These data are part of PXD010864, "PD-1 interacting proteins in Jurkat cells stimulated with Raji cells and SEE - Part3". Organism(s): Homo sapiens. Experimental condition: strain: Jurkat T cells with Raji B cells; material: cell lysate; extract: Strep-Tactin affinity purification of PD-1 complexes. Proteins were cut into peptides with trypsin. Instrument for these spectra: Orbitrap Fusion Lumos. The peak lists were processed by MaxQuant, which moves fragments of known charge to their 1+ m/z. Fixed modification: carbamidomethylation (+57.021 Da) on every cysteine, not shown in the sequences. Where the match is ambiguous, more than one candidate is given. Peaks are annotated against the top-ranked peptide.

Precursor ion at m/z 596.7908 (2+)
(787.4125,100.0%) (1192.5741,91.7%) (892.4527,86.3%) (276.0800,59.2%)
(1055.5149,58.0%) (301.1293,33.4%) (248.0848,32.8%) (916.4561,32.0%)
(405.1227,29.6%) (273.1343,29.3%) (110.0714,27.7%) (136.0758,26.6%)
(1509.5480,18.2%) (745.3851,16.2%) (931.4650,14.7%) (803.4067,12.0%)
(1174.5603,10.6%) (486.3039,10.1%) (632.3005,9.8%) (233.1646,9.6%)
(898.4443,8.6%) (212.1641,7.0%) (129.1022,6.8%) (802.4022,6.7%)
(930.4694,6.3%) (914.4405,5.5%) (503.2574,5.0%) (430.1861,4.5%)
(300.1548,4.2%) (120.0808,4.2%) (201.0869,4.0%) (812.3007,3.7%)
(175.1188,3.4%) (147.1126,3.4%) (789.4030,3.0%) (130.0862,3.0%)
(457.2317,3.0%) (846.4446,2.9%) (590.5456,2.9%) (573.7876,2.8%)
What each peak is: 110.0714 (H immonium), 120.0808 (F immonium), 136.0758 (Y immonium), 175.1188 (y1), 273.1343 (a2), 301.1293 (b2), 430.1861 (b3-H2O), 503.2574 (y4), 632.3005 (y5), 745.3851 (y6), 892.4527 (y7), 1055.5149 (y8), 1192.5741 (p)
Peptide call: HYFIEVNS(fo)R 0.85
Monoisotopic mass: 1191.5673 Da | Mass error: -0.2 ppm | Explained intensity: 50% | Bonds covered: 6 of 8 | Taxon: Homo sapiens | Neutral mass: 1191.567 Da